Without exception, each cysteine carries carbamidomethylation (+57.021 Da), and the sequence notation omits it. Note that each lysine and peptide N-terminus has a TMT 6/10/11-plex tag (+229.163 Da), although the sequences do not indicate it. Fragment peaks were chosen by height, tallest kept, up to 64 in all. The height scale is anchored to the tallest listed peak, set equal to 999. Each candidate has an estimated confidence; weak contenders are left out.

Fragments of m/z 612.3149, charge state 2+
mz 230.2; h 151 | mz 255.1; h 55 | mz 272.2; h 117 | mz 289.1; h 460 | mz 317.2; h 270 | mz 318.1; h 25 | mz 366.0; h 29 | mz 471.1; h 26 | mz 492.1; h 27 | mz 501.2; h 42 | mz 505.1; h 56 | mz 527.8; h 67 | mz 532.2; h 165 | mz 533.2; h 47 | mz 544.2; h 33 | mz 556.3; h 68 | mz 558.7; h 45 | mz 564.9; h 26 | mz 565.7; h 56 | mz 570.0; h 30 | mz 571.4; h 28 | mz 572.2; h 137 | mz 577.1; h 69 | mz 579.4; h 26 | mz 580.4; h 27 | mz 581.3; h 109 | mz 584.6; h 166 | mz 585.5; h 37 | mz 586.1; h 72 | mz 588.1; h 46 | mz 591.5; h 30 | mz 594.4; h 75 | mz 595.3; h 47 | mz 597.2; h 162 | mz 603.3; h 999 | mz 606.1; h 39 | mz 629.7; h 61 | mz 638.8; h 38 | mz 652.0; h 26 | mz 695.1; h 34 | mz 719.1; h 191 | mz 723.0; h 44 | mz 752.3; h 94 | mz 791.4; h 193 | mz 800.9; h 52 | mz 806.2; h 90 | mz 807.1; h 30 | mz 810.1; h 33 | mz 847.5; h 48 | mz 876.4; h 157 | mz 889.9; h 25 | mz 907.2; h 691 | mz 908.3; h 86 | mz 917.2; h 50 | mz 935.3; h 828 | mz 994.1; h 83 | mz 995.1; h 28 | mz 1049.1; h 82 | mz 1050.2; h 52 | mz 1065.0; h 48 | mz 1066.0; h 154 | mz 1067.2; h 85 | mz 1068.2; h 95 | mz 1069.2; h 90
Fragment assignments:
m/z 505.1: y4
m/z 652.0: y5
m/z 810.1: y7
m/z 907.2: y8
m/z 317.2: b1
m/z 501.2: b3
m/z 572.2: b4
m/z 719.1: b5
m/z 806.2: b6
m/z 935.3: b7
m/z 1049.1: b8
m/z 917.2: b7-18
m/z 544.2: a4
m/z 289.1: y2 or a1
m/z 603.3: precursor-18^2
m/z 807.1: b6 M+1
m/z 908.3: y8 M+1
m/z 1050.2: b8 M+1
Proposed peptides:
#1 SPSAFSENR - very strong
Molecular formula: C49[13C]4H83N14[15N]O18 | Bonds covered: 8 of 8 | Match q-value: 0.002 | Order not fixed by the main ion series: none

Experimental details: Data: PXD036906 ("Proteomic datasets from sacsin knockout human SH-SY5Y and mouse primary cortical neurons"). Sample origin: Mus musculus. Enzymatic digestion was performed using trypsin. Acquired with CID fragmentation. The fragment scans are low resolution (about ±0.5 m/z).